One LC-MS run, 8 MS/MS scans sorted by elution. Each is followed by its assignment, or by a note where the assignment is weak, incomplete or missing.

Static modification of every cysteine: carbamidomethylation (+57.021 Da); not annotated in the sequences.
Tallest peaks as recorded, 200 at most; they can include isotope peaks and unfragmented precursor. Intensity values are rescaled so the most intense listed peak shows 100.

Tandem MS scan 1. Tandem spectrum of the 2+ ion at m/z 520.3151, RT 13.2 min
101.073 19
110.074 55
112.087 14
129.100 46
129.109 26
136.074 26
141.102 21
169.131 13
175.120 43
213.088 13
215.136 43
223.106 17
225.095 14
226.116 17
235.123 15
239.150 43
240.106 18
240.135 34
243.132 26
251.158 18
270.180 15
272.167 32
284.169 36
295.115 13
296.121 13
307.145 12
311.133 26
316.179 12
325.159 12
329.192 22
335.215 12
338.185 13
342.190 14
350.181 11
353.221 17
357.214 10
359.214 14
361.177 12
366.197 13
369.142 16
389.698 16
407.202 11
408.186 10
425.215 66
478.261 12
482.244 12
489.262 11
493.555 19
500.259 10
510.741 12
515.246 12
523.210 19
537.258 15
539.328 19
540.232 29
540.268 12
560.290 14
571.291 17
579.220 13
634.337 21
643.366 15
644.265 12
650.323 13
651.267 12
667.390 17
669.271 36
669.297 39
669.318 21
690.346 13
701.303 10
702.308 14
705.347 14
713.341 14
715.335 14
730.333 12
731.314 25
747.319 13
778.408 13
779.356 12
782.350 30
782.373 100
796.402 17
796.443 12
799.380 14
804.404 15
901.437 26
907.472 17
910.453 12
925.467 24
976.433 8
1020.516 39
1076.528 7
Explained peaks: none
Interpretation: unassigned
Measured neutral mass: 1038.616 Da

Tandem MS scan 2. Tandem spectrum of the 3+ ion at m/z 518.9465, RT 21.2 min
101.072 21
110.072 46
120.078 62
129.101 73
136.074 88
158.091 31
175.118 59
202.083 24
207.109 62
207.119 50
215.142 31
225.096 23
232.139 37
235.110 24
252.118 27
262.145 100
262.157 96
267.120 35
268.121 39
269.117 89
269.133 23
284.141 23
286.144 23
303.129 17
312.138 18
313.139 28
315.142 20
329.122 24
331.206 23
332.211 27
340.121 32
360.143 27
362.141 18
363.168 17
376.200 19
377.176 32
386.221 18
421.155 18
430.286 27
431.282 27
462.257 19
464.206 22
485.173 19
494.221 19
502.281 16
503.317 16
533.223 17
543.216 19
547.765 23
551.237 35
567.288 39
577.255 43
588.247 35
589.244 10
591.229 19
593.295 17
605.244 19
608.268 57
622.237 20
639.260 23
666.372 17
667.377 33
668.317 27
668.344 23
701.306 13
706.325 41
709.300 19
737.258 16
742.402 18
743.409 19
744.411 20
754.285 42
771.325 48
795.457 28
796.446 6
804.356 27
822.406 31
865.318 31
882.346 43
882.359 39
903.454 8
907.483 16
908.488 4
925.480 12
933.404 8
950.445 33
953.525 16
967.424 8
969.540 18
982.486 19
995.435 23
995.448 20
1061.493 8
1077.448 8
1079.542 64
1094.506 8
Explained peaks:
175.118 → y1
567.288 → y4
668.344 → y5
796.446 → y6
925.480 → y7
982.486 → y8
1079.542 → y9
235.110 → b2
158.091 → y1-NH3
386.221 → y3-H2O
907.483 → y7-H2O
101.072 → imm(Q)
136.074 → imm(Y)
908.488 → y7-H2O isotope
Interpretation: SFLKPGEKTYTQR
Est. probability: 90%
Cleavages seen: 8 of 12; From protein: Paraspeckle component 1 (Pspc1, Q8R326); Species: Mus musculus; Measured neutral mass: 1553.818 Da; Residues whose order the peaks leave open: S1-F2, L3-K4, Y10-Q12

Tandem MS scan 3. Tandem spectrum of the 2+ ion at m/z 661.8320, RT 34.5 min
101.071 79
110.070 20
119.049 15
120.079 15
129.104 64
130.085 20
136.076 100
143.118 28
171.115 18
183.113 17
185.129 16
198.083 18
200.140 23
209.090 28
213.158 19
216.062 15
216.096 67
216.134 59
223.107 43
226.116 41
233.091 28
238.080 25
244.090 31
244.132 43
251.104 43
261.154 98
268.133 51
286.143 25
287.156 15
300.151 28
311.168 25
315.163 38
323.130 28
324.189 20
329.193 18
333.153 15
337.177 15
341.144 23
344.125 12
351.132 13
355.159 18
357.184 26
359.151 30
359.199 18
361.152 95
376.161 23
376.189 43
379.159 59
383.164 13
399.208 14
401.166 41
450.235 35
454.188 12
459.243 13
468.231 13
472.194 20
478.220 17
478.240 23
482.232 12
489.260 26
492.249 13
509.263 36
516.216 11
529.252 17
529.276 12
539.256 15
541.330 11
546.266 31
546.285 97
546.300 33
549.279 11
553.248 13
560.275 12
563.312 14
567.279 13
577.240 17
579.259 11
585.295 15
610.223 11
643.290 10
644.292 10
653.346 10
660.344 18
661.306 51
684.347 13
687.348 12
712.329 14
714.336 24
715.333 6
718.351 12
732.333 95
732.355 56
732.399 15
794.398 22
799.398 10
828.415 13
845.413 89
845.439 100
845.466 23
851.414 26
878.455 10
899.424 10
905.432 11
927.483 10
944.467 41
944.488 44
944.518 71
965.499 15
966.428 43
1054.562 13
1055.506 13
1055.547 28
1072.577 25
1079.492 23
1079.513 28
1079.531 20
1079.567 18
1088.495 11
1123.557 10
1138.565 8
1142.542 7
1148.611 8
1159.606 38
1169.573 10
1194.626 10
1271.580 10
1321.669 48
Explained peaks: none
Interpretation: unknown
Measured neutral mass: 1321.649 Da

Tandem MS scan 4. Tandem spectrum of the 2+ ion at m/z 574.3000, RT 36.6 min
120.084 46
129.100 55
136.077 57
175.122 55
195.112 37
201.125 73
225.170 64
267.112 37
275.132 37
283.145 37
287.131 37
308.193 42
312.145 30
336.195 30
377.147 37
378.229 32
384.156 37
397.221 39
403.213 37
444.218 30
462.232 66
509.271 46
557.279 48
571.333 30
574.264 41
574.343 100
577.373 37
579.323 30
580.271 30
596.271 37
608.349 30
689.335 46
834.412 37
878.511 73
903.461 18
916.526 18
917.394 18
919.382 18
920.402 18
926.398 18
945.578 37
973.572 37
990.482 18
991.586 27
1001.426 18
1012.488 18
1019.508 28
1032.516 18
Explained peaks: none
Interpretation: none found
Measured neutral mass: 1146.585 Da

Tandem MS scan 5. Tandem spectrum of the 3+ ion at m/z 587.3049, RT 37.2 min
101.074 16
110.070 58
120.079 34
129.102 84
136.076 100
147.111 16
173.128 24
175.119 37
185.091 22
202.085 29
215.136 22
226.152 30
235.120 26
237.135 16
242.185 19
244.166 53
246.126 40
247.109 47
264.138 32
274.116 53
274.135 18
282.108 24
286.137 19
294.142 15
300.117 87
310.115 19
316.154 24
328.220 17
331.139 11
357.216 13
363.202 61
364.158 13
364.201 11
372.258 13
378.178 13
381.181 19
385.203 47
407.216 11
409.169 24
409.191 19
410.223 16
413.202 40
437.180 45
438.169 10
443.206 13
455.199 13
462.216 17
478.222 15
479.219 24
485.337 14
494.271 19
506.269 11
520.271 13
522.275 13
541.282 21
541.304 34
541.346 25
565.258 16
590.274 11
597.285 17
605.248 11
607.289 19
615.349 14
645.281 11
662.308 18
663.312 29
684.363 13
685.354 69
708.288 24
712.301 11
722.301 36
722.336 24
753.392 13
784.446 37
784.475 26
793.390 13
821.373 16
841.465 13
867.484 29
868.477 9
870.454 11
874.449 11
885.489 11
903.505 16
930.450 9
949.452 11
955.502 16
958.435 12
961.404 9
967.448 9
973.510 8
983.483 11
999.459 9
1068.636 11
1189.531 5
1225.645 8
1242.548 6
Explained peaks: none
Interpretation: unassigned
Measured neutral mass: 1758.893 Da

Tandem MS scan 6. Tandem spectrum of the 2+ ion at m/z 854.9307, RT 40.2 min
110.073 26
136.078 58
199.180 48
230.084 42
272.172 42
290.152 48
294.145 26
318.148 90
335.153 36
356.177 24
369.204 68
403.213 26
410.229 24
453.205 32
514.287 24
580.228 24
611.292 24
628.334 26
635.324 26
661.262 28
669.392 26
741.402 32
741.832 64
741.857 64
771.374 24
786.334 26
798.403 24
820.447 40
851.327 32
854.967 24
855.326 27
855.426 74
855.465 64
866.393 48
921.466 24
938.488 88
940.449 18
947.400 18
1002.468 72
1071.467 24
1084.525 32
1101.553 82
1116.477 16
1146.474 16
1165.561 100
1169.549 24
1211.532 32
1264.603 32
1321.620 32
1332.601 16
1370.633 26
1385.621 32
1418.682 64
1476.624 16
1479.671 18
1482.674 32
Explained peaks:
272.172 → y2
741.402 → y6
1002.468 → y8
1165.561 → y9
1385.621 → y11
1482.674 → y12
741.832 → y12++
611.292 → y5-NH3
1264.603 → y10-CH4SO
1321.620 → y11-CH4SO
1418.682 → y12-CH4SO
199.180 → a2
136.078 → imm(Y)
Interpretation: LLPGYYM(+15.99)NLNQNPR
Est. probability: 70%
Measured neutral mass: 1707.847 Da

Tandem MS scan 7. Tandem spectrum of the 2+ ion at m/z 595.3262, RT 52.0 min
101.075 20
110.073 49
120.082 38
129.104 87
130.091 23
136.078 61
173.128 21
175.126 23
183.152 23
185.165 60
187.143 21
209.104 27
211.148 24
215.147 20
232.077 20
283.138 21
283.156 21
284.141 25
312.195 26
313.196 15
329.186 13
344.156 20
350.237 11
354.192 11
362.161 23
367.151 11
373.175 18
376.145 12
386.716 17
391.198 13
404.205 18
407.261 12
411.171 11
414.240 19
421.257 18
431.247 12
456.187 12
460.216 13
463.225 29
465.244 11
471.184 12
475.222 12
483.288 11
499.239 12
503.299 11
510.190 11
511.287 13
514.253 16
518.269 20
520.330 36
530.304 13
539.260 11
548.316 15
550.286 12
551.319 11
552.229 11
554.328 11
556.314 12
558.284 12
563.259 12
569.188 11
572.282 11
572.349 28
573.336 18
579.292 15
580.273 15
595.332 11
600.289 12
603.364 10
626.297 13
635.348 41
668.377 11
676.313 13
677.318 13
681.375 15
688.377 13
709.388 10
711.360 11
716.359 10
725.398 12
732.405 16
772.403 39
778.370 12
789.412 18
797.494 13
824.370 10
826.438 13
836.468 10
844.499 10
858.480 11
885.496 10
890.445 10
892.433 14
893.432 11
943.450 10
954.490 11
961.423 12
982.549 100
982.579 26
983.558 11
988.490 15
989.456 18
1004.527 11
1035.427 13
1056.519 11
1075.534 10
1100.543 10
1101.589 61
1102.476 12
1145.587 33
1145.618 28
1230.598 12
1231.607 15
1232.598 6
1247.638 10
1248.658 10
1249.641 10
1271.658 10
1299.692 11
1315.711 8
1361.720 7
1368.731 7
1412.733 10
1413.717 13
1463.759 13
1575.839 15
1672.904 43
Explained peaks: none
Interpretation: none found
Measured neutral mass: 1188.638 Da

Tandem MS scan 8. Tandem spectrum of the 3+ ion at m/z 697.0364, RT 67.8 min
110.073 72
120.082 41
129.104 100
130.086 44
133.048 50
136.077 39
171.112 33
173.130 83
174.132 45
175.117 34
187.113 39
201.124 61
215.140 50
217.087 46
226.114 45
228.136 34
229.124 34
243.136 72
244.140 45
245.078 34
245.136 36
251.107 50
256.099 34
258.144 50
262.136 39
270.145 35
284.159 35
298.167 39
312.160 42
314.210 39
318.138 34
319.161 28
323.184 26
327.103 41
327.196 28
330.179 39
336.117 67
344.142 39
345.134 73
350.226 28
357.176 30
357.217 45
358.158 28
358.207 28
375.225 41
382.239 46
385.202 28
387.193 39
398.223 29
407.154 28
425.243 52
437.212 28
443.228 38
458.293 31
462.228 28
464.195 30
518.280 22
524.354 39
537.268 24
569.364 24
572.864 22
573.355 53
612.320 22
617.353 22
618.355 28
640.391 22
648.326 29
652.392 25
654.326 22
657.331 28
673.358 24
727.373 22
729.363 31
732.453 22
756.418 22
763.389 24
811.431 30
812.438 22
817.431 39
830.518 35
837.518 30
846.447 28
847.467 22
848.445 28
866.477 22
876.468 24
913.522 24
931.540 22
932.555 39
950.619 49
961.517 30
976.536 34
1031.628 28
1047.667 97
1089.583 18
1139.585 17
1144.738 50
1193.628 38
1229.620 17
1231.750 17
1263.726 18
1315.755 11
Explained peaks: none
Interpretation: unknown
Measured neutral mass: 2088.087 Da
Several fragments fit a peptide of similar m/z: DYGALKDIVINANPASPPLSLLVLHR/4 at m/z 697.40, with b3 336.117, b4 407.154, y8 950.619, y9 1047.667, y11 1231.750

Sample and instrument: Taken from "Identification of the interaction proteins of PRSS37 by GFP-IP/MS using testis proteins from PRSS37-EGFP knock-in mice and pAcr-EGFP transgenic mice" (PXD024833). Sample origin: Mus musculus. Testis lysates immunoprecipitated with anti-GFP mAb magnetic beads; SDS elution, TCA precipitation, reduction/alkylation, trypsin digestion; nanoLC C18 90 min gradient on TripleTOF 5600, IDA mode. Recorded for this sample: material: testis; genotype: PRSS37-EGFP knock-in heterozygous; extract: anti-GFP immunoprecipitation. Cleaved with trypsin. Which instrument? TripleTOF 5600.